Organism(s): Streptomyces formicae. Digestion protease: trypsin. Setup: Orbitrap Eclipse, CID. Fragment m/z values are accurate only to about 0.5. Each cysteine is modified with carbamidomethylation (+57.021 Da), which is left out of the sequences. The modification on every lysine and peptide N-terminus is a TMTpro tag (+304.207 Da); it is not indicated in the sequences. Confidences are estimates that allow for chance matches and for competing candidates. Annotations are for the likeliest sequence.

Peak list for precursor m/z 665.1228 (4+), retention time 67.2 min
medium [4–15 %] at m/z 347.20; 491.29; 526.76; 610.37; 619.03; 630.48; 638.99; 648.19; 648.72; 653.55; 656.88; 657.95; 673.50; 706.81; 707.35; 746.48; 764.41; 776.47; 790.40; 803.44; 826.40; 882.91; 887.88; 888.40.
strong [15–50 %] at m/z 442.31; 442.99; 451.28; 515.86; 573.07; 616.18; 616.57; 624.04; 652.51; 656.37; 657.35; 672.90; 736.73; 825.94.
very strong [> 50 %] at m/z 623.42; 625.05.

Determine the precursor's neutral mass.
(m/z − 1.00728) × 4 = 2656.462 Da.

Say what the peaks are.
| m/z | ion |
|---|---|
| 451.28 | y1 |
| 515.86 | y3^2 |
| 573.07 | y4^2 |
| 623.42 | y5^2 |
| 803.44 | y8^2 |
| 491.29 | b2 |
| 764.41 | b5 |
| 526.76 | b8^2 |
| 657.35 | b10^2 |
| 706.81 | b11^2 |
| 887.88 | b14^2 |
| 648.19 | b10-H2O^2 |
| 746.48 | b5-H2O or y7^2 |

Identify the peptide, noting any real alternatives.
EGTATSNSNFVTNFKK
Posterior probability: 99%

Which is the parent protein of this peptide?
Oligopeptide ABC transporter, periplasmic oligopeptide-binding protein OppA (KY5_5861c, A0A291QGP2), residues 155 to 170.

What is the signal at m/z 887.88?
The peak at m/z 887.88 is the ion b14^2, which here means the first 14 residues (EGTATSNSNFVTNF), charge 2+.